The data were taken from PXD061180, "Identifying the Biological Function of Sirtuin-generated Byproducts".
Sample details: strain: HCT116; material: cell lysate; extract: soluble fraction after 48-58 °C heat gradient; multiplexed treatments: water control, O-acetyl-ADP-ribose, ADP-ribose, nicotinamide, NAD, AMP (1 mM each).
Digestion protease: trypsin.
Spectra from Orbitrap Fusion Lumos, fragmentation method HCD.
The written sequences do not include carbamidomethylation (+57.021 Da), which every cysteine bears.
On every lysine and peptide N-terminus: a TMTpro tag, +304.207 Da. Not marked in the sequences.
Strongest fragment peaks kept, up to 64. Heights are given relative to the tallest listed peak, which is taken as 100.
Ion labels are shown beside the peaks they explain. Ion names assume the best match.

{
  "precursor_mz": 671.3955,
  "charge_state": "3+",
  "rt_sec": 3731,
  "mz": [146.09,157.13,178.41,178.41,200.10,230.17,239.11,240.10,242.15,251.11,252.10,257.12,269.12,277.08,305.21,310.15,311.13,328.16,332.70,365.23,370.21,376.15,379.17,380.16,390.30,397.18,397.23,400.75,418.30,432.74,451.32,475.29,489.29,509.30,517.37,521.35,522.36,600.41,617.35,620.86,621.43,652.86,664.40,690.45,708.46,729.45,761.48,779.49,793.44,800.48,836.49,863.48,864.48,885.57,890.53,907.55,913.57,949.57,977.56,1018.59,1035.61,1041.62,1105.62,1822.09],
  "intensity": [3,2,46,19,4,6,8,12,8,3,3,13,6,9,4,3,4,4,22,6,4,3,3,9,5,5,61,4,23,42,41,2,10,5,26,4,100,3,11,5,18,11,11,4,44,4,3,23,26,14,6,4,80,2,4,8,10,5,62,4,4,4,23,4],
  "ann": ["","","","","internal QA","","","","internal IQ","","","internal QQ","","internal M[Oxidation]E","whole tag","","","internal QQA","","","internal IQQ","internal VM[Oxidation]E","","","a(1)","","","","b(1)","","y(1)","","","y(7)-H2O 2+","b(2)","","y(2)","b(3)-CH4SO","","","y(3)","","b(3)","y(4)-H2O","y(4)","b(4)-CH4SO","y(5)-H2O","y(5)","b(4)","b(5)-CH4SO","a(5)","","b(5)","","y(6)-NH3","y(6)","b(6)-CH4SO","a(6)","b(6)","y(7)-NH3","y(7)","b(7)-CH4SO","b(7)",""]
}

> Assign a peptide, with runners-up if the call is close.
IVM[Oxidation]EAIQQASVAK
Estimated probability: 99%
Alternatives: n/a

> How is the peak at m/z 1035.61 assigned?
The peak at m/z 1035.61 is the ion y(7), which here means the last 7 residues (QQASVAK), charge 1+.

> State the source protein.
Polyribonucleotide nucleotidyltransferase 1, mitochondrial (PNPT1, Q8TCS8), residues 570 to 582.

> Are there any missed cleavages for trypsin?
It has none.